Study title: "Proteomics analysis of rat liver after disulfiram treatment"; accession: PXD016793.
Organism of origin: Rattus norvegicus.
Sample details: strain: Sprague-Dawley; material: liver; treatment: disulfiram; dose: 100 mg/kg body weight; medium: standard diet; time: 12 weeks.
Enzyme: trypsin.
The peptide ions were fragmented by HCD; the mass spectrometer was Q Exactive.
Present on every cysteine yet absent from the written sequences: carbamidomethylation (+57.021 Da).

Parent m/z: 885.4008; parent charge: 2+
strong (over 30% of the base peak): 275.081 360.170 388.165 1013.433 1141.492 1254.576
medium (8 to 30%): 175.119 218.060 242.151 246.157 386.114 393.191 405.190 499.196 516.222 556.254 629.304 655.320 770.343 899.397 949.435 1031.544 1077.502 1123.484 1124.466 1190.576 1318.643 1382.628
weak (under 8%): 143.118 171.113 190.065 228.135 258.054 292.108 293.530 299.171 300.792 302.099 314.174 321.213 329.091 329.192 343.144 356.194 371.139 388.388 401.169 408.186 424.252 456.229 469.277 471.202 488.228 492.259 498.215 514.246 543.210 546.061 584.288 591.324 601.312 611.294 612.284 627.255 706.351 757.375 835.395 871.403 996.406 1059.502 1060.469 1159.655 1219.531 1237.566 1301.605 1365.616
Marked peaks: int. GL-CO = 143.12; int. GL = 171.11; y1 = 175.12; a2 = 190.07; b2 = 218.06; int. GGL = 228.14; int. LQ = 242.15; y2 = 246.16; b3 = 275.08; int. GLQ = 299.17; y3-CH4SO = 329.19; int. LQN = 356.19; a4 = 360.17; b4 = 388.17; y3 = 393.19; a5 = 488.23; y4-CH4SO = 492.26; b5-H2O = 498.22; b5-NH3 = 499.20; b5 = 516.22; y4 = 556.25; y5-CH4SO = 591.32; a6 = 601.31; b6-H2O = 611.29; b6-NH3 = 612.28; b6 = 629.30; y5 = 655.32; y6-CH4SO = 706.35; b7 = 757.38; y6 = 770.34; y7-CH4SO = 835.40; b8 = 871.40; y7 = 899.40; y8-CH4SO = 949.44; y8-NH3 = 996.41; y8 = 1013.43; y9-H2O = 1123.48; y9-NH3 = 1124.47; y9 = 1141.49; y10-CH4SO = 1190.58; y10-NH3 = 1237.57; y10 = 1254.58; y11-CH4SO = 1318.64; y11-NH3 = 1365.62; y11 = 1382.63
Interpretation: CGGLQLQNEDVYM[+15.9949]AR, 0.99
Modifications: oxidation on M13 | Intensity explained: 81% | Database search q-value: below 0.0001 | Observed mass: 1768.787 Da | Order not shown by the fragments: C1-G2